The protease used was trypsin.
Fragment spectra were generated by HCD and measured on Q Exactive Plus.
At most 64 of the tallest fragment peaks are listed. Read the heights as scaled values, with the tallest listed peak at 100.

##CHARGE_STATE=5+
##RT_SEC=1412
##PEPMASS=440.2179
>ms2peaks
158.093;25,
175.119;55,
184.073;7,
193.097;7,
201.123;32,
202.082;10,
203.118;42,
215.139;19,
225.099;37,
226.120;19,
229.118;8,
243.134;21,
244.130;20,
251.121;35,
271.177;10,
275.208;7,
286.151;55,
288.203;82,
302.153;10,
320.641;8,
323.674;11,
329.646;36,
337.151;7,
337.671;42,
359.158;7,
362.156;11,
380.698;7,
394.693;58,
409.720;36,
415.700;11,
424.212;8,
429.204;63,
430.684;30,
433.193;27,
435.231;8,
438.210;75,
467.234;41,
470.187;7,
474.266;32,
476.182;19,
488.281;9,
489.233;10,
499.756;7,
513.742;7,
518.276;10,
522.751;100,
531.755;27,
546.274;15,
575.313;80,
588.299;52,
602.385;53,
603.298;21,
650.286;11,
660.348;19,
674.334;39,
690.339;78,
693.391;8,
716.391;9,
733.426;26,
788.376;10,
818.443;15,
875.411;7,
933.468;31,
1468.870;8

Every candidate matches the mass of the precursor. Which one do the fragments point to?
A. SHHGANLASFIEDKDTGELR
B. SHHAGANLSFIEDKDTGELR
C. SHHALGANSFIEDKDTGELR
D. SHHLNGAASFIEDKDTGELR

Option C. Ion matches (b and y): 17 for A, 19 for B, 23 for C and 17 for D.

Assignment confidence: very high
Fragment matches:
y9-H2O 2+	522.75
y2	288.20
y5	575.31
y6	690.34
b9 2+	438.21
b9-H2O 2+	429.20
b8 2+	394.69
y1	175.12
y10 2+	588.30
b7 2+	337.67
y8 2+	467.23
b7	674.33
b2	225.10
y7 2+	409.72
y4	474.27
y8	933.47
y9 2+	531.76
b4	433.19
y1-NH3	158.09
IE internal	243.13
b6	603.30
DK internal	244.13
IE-CO internal	215.14
b5	546.27
y7	818.44
b3	362.16
NS internal	202.08
b6 2+	302.15
y2-NH3	271.18
b8	788.38
NS-H2O internal	184.07
DKD internal	359.16
b9	875.41